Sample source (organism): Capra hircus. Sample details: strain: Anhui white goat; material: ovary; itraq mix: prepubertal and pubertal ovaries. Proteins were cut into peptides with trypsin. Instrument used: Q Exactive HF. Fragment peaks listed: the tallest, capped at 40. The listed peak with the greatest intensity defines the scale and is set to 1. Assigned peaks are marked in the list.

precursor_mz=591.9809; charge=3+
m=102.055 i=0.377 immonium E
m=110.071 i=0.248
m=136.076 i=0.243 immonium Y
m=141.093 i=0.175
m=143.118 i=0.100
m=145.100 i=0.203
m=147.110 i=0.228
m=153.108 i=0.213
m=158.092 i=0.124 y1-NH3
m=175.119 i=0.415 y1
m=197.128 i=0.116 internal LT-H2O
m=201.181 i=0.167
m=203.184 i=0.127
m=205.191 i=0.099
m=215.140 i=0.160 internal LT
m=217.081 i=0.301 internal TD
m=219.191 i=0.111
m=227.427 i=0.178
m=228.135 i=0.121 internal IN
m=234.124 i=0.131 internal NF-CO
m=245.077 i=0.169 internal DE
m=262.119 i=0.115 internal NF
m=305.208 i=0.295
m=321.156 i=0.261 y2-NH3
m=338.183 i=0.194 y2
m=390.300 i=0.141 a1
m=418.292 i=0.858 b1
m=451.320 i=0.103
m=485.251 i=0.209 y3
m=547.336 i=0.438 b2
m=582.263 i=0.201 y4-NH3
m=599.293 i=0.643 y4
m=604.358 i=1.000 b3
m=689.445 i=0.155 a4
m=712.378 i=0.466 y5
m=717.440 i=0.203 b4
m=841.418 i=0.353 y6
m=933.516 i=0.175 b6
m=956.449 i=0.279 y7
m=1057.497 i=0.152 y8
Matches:
1. (+304.21)-LEGLTDEINFYR [0.99]
Modifications: an iTRAQ 8-plex tag on the N-terminus | Molecular formula: C73[13C]7H124N19[15N]O25 | Calculated mass: 1772.9252 Da | Mass error: -2.4 ppm | Intensity explained: 78% | Observed mass: 1772.921 Da